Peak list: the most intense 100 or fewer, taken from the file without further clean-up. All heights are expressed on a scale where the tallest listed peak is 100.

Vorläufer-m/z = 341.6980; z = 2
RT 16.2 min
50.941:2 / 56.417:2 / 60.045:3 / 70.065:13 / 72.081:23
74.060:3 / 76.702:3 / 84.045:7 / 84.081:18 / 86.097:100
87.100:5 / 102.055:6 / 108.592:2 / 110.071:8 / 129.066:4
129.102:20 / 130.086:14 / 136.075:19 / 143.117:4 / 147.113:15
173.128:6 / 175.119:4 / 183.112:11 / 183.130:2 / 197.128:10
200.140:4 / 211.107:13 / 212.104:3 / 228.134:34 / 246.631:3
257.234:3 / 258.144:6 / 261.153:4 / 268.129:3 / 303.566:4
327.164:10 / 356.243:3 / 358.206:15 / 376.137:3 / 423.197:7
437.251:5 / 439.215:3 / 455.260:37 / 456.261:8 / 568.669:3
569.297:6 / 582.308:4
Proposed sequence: LNPPGGK - very strong
Formula: C30H51N9O9
Share of listed intensity explained: 63%
Bond coverage: 5 of 6
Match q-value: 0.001
Protein match: Jupiter microtubule associated homolog 2 (JPT2, A0AAA9SSJ4)
Taxon: Bos taurus
Order not shown by the fragments: none
Labelled peaks:
- P immonium, 70.065
- K-NH3 immonium, 84.081
- L/I immonium, 86.097
- L/I immonium iso1, 87.100
- y1-H2O, 129.102
- y1-NH3, 130.086
- y1, 147.113
- a2, 200.140
- b2-NH3, 211.107
- b2, 228.134
- y3, 261.153
- y4, 358.206
- y5, 455.260
- y5 iso1, 456.261
- y6, 569.297

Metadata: Material from Bos taurus was analysed. The sample: strain: German Holstein; material: kidney cortex and medulla; medium: total mixed ration, 15% crude protein. The proteins underwent trypsin digestion. Instrument | Q Exactive HF.